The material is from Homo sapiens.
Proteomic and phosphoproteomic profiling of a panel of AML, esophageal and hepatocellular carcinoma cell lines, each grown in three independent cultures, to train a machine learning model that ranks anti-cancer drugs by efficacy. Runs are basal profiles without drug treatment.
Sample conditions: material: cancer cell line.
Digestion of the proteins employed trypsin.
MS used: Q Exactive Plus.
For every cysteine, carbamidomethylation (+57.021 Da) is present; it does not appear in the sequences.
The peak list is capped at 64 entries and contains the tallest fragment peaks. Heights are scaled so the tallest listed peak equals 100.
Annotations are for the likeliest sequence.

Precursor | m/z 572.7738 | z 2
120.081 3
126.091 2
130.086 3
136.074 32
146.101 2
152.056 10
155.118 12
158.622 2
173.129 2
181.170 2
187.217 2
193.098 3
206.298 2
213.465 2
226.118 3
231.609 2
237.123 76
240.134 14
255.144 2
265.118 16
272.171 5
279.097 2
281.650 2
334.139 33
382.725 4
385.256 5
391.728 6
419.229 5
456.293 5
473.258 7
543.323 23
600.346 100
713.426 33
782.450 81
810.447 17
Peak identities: immonium Y at 136.074, a2 at 237.123, y2-NH3 at 255.144, b2 at 265.118, y2 at 272.171, b3-H3PO4 at 334.139, y3 at 385.256, y8-H3PO4 2+ at 391.728, y4 at 456.293, y9-H3PO4 2+ at 473.258, y5 at 543.323, y6 at 600.346, y7 at 713.426, y8-H3PO4 at 782.450
Candidate: TYS[Phospho]LGSALRP, probability 0.99
Modified residues: phosphorylation on S3
Chemical formula: C47H78N13O18P
Calculated mass: 1143.5325 Da
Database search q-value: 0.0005
From protein: Vimentin (VIM, P08670)
Measured neutral mass: 1143.533 Da
Cleavage: one end was not made by the enzyme
Order not fixed by the main ion series: T1-Y2, R9-P10